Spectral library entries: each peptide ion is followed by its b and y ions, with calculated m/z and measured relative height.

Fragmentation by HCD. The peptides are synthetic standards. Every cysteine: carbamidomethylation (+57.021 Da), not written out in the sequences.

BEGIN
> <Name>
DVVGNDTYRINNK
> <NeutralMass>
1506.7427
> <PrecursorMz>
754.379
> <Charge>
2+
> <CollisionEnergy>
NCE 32
1. 147.113 (9) <y1+>
2. 215.103 (100) <b2+>
3. 261.156 (14) <y2+>
4. 314.171 (12) <b3+>
5. 371.193 (5) <b4+>
6. 375.199 (11) <y3+>
7. 454.751 (3) <y7++>
8. 485.235 (2) <b5+>
9. 488.283 (7) <y4+>
10. 512.265 (2) <y8++>
11. 569.286 (7) <y9++>
12. 597.797 (32) <y10++>
13. 600.262 (2) <b6+>
14. 644.384 (7) <y5+>
15. 647.331 (62) <y11++>
16. 696.865 (8) <y12++>
17. 807.447 (10) <y6+>
18. 908.495 (23) <y7+>
19. 1020.474 (8) <b9+>
20. 1023.522 (18) <y8+>
21. 1133.559 (5) <b10+>
22. 1137.565 (16) <y9+>
23. 1194.586 (89) <y10+>
24. 1247.601 (8) <b11+>
25. 1293.655 (26) <y11+>
26. 1361.644 (5) <b12+>
END

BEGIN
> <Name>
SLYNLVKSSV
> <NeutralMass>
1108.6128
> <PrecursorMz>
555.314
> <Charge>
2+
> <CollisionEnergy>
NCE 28
1. 118.086 (17) <y1+>
2. 201.123 (73) <b2+>
3. 205.118 (15) <y2+>
4. 292.150 (7) <y3+>
5. 316.703 (1) <y6++>
6. 364.187 (16) <b3+>
7. 373.724 (1) <y7++>
8. 409.742 (1) <b7++>
9. 420.245 (76) <y4+>
10. 455.256 (25) <y8++>
11. 478.230 (14) <b4+>
12. 511.798 (2) <y9++>
13. 519.314 (90) <y5+>
14. 591.314 (21) <b5+>
15. 632.398 (57) <y6+>
16. 690.382 (7) <b6+>
17. 746.441 (82) <y7+>
18. 818.477 (1) <b7+>
19. 905.509 (11) <b8+>
20. 909.504 (100) <y8+>
21. 992.541 (7) <b9+>
22. 1022.588 (1) <y9+>
END

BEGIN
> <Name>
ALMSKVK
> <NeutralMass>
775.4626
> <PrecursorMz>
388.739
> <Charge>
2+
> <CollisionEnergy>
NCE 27
1. 147.113 (6) <y1+>
2. 185.128 (26) <b2+>
3. 246.181 (6) <y2+>
4. 296.678 (7) <y5++>
5. 316.169 (1) <b3+>
6. 353.220 (12) <y6++>
7. 374.276 (5) <y3+>
8. 461.308 (30) <y4+>
9. 531.296 (1) <b5+>
10. 592.349 (100) <y5+>
11. 630.364 (1) <b6+>
12. 705.433 (7) <y6+>
END

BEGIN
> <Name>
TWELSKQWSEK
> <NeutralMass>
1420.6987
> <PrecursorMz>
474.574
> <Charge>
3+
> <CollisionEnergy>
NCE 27
1. 147.113 (8) <y1+>
2. 276.155 (3) <y2+>
3. 288.134 (32) <b2+>
4. 339.166 (1) <y5++>
5. 363.187 (7) <y3+>
6. 403.214 (4) <y6++>
7. 417.177 (5) <b3+>
8. 437.227 (1) <b7++>
9. 446.730 (17) <y7++>
10. 503.272 (28) <y8++>
11. 530.261 (2) <b4+>
12. 530.267 (2) <b8++>
13. 549.267 (11) <y4+>
14. 567.793 (100) <y9++>
15. 573.783 (1) <b9++>
16. 617.293 (1) <b5+>
17. 660.833 (32) <y10++>
18. 677.325 (8) <y5+>
19. 745.388 (1) <b6+>
20. 805.420 (3) <y6+>
21. 873.446 (1) <b7+>
22. 892.452 (10) <y7+>
23. 1005.536 (3) <y8+>
24. 1134.579 (1) <y9+>
25. 1146.558 (1) <b9+>
END

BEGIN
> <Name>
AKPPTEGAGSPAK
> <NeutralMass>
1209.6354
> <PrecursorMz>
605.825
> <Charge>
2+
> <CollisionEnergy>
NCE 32
1. 147.113 (2) <y1+>
2. 200.139 (4) <b2+>
3. 218.150 (1) <y2+>
4. 297.192 (1) <b3+>
5. 315.203 (2) <y3+>
6. 402.235 (1) <y4+>
7. 409.206 (1) <y9++>
8. 448.727 (1) <b10++>
9. 457.733 (6) <y10++>
10. 459.256 (1) <y5+>
11. 497.254 (3) <b11++>
12. 506.259 (100) <y11++>
13. 530.293 (1) <y6+>
14. 570.306 (1) <y12++>
15. 587.315 (1) <y7+>
16. 624.335 (1) <b6+>
17. 716.357 (1) <y8+>
18. 817.405 (2) <y9+>
19. 896.447 (1) <b10+>
20. 914.458 (6) <y10+>
21. 993.500 (1) <b11+>
22. 1011.511 (11) <y11+>
23. 1064.537 (1) <b12+>
END

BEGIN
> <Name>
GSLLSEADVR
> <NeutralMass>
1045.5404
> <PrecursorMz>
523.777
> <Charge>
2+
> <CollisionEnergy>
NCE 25
1. 145.061 (2) <b2+>
2. 175.119 (3) <y1+>
3. 258.145 (46) <b3+>
4. 274.187 (22) <y2+>
5. 295.151 (1) <y5++>
6. 338.667 (1) <y6++>
7. 371.229 (14) <b4+>
8. 389.214 (5) <y3+>
9. 395.209 (5) <y7++>
10. 451.751 (7) <y8++>
11. 458.261 (4) <b5+>
12. 460.251 (13) <y4+>
13. 495.267 (1) <y9++>
14. 587.304 (1) <b6+>
15. 589.294 (20) <y5+>
16. 676.326 (100) <y6+>
17. 773.368 (1) <b8+>
18. 789.410 (33) <y7+>
19. 872.436 (1) <b9+>
20. 902.494 (2) <y8+>
END

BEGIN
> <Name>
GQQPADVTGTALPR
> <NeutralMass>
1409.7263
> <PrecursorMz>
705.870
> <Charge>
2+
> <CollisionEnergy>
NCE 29
1. 175.119 (1) <y1+>
2. 186.087 (26) <b2+>
3. 272.172 (10) <y2+>
4. 314.146 (16) <b3+>
5. 385.256 (3) <y3+>
6. 411.199 (1) <b4+>
7. 456.293 (2) <y4+>
8. 549.301 (15) <y11++>
9. 557.341 (2) <y5+>
10. 613.330 (3) <y12++>
11. 614.362 (11) <y6+>
12. 696.331 (2) <b7+>
13. 715.410 (23) <y7+>
14. 814.478 (11) <y8+>
15. 929.505 (10) <y9+>
16. 1000.542 (8) <y10+>
17. 1097.595 (100) <y11+>
18. 1225.654 (5) <y12+>
END